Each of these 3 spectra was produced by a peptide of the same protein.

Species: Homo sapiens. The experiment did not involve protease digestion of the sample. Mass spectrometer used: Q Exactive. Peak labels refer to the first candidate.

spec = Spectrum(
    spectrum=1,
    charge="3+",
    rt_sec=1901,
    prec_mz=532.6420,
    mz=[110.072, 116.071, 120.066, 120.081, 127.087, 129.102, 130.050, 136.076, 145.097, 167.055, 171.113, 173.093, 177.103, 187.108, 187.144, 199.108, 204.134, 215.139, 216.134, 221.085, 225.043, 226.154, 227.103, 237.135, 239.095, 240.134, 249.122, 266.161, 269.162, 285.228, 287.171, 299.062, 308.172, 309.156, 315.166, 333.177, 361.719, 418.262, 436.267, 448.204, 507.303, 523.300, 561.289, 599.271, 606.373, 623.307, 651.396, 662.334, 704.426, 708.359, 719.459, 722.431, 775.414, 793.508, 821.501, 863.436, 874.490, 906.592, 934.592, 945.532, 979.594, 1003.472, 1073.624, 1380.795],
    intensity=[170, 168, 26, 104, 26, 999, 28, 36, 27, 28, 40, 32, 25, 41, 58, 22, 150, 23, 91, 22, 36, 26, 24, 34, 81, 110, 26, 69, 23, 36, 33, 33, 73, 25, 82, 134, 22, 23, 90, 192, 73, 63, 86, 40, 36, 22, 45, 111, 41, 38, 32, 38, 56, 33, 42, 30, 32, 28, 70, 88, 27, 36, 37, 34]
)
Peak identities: 204.134 y2 +KG | 333.177 y3 +E | 448.204 y4 +D | 561.289 y5 +I | 662.334 y6 +T | 775.414 y7 +L | 874.490 y8 +V | 945.532 y9 +A | 1073.624 y10 +K | 1380.795 y13 +AVH | 216.134 b2 +SK | 287.171 b3 +A | 523.300 b5 +VH | 651.396 b6 +K | 722.431 b7 +A | 361.719 b7 2+ | 821.501 b8 +V | 934.592 b9 +L | 187.108 y2-NH3 | 315.166 y3-H2O | 199.108 b2-NH3 | 269.162 b3-H2O | 704.426 b7-H2O | 793.508 a8 | 906.592 a9 | 308.172 int. AVH | 436.267 int. KAVH | 110.072 immonium H
Interpretation: SKAVHKAVLTIDEKG (confidence 99%)

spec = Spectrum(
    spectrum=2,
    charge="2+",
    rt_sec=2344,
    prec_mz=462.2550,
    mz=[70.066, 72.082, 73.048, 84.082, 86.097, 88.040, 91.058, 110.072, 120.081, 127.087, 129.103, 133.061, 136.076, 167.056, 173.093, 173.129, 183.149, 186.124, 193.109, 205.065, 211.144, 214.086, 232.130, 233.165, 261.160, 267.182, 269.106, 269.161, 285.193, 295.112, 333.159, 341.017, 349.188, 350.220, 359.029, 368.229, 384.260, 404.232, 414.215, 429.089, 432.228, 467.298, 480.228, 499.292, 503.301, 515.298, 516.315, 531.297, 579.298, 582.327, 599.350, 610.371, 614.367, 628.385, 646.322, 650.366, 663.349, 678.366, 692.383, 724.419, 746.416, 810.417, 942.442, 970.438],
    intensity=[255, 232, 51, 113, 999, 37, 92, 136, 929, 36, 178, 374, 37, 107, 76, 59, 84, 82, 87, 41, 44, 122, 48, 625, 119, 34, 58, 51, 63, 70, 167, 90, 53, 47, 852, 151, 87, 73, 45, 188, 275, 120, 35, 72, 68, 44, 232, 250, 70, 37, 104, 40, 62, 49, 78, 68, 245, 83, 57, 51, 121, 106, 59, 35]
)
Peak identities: 133.061 y1 +N | 232.130 y2 +V | 516.315 y5 +GKV | 663.349 y6 +M(ox) | 810.417 y7 +F | 261.160 b2 +LF | 692.383 b6 | 499.292 y5-NH3 | 599.350 y6-CH4SO | 646.322 y6-NH3 | 746.416 y7-CH4SO | 628.385 b6-CH4SO | 233.165 a2 | 186.124 int. GK | 205.065 int. M(ox)G | 285.193 int. GKV | 295.112 int. FM(ox) | 333.159 int. M(ox)GK | 384.260 int. GKVV | 432.228 int. M(ox)GKV | 480.228 int. FM(ox)GK | 72.082 immonium V | 84.082 immonium K-NH3 | 86.097 immonium L/I | 120.081 immonium F
Interpretation: LFM(ox)GKVVN (confidence 99%)

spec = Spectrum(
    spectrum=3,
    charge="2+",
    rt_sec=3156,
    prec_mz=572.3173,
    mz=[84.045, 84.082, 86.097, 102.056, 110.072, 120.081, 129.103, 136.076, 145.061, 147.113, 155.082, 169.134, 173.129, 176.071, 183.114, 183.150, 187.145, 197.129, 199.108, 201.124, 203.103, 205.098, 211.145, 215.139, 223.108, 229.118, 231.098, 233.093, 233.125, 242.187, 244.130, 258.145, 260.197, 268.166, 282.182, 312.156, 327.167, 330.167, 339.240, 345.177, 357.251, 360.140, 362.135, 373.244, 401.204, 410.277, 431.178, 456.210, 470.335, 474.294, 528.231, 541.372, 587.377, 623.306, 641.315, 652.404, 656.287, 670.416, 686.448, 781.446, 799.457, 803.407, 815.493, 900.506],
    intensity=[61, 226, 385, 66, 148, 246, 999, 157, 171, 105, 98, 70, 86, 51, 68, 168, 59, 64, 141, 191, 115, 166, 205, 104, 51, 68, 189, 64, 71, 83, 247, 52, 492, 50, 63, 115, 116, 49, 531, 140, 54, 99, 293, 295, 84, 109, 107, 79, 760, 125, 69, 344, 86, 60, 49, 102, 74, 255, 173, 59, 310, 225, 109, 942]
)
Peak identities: 260.197 y2 +KL | 470.335 y4 +PL | 541.372 y5 +A | 670.416 y6 +E | 799.457 y7 +E | 900.506 y8 +T | 145.061 b2 +SG | 244.130 b3 +V | 345.177 b4 +T | 242.187 y2-H2O | 652.404 y6-H2O | 781.446 y7-H2O | 327.167 b4-H2O | 456.210 b5-H2O | 656.287 b7-H2O | 258.145 int. GVT | 282.182 int. APL | 312.156 int. VTE-H2O | 330.167 int. VTE | 339.240 int. PLK | 360.140 int. TEE | 410.277 int. APLK | 431.178 int. TEEA | 84.045 immonium E-H2O | 84.082 immonium K-NH3 | 86.097 immonium L/I | 102.056 immonium E
Interpretation: SGVTEEAPLKL (confidence 99%)

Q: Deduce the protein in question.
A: Alpha-1-antitrypsin (SERPINA1, P01009).

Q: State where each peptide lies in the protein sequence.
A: SGVTEEAPLKL (343-353), SKAVHKAVLTIDEKG (354-368), LFMGKVVN (407-414).

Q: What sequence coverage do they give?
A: 34 of the 418 residues, or 8%.